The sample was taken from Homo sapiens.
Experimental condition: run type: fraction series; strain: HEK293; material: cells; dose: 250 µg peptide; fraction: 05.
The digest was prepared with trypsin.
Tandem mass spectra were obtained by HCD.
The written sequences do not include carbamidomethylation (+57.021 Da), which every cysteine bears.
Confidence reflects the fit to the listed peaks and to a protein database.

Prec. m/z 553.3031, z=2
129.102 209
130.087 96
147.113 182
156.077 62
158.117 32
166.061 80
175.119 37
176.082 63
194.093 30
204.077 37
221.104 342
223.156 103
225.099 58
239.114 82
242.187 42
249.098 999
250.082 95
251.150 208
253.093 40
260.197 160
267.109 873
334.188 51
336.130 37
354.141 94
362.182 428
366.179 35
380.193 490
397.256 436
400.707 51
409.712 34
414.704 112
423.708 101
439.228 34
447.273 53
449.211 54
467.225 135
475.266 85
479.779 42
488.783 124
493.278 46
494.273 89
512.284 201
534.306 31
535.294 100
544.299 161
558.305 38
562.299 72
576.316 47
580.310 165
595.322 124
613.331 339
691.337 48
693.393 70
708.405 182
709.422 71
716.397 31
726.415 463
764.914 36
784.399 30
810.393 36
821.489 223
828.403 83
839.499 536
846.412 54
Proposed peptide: EHLLTN(+0.98)HLK
P(correct): 0.99
Error: -1.0 ppm | Matched intensity: 82% | Organism: Homo sapiens | Measured neutral mass: 1104.592 Da
Peak identities: 249.098 is b2-H2O; 267.109 is b2; 839.499 is y7; 380.193 is b3; 726.415 is y6; 397.256 is y3; 362.182 is b3-H2O; 613.331 is y5; 821.489 is y7-H2O; 129.102 is y1-H2O; 251.150 is int(HL); 512.284 is y4; 147.113 is y1; 708.405 is y6-H2O; 544.299 is prec-H2O++; 260.197 is y2; 467.225 is int(LTN(+0.98)H); 595.322 is y5-H2O; 488.783 is y8++; 414.704 is b7-H2O++; 223.156 is int(HL-CO); 423.708 is b7++; 130.087 is y1-NH3; 354.141 is int(TN(+0.98)H); 494.273 is y4-H2O; 475.266 is b4-H2O; 828.403 is b7-H2O; 239.114 is a2; 225.099 is int(N(+0.98)H-CO); 846.412 is b7; 691.337 is b6-H2O; 576.316 is b5-H2O; 493.278 is b4; 242.187 is y2-H2O; 479.779 is y8-H2O++; 253.093 is int(N(+0.98)H); 336.130 is int(TN(+0.98)H-H2O); 366.179 is int(N(+0.98)HL)